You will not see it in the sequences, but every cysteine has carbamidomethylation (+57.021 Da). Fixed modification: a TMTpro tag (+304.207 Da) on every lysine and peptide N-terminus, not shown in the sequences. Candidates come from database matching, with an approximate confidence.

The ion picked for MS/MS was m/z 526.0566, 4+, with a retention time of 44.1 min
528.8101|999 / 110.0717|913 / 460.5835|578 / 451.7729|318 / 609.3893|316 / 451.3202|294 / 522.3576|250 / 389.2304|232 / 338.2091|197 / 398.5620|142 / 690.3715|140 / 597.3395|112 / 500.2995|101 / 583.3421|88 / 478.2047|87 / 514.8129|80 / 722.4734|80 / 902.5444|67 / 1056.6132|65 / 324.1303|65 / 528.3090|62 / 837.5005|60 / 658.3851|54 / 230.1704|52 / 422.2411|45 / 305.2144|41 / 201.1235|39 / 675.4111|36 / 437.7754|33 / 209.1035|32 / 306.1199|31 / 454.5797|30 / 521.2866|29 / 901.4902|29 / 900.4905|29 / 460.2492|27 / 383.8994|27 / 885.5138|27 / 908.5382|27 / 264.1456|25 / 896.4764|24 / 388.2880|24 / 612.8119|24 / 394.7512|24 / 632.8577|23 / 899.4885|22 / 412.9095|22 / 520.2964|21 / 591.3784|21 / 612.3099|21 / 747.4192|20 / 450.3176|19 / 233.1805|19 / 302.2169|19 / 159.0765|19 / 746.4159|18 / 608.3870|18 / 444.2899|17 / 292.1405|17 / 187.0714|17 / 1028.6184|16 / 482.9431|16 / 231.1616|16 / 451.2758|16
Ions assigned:
* 451.32 = y(1)
* 522.36 = y(2)
* 609.39 = y(3)
* 722.47 = y(4)
* 837.50 = y(5)
* 908.54 = y(6)
* 231.16 = b(1)(2+)
* 675.41 = b(3)
* 338.21 = b(3)(2+)
* 394.75 = b(4)(2+)
* 902.54 = b(5)
* 451.77 = b(5)(2+)
* 500.30 = b(6)(2+)
* 1056.61 = b(7)
* 528.81 = b(7)(2+)
* 597.34 = b(8)(2+)
* 398.56 = b(8)(3+)
* 632.86 = b(9)(2+)
* 422.24 = b(9)(3+)
* 690.37 = b(10)(2+)
* 460.58 = b(10)(3+)
* 591.38 = y(3)-18
* 658.39 = b(3)-17
* 885.51 = b(5)-17
* 520.30 = b(7)-17(2+)
* 1028.62 = a(7)
* 159.08 = int. SA
* 187.07 = int. AD
* 201.12 = int. LS
* 209.10 = int. HA
* 292.14 = int. PGH
* 324.13 = int. HAD
* 478.20 = int. PGHAD
* 110.07 = Imm-H
* 305.21 = intact tag
Best candidate: RVDINPGHADLSAK
Confidence in the match: low, 50%
Competing matches: RVDLNPGHADLSAK (low, 45%)
Leucine and isoleucine cannot be told apart here.
Precursor neutral mass: 2100.197 Da

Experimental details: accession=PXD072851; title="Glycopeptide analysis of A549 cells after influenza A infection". The peptides result from digestion with trypsin. Precursors were fragmented using HCD.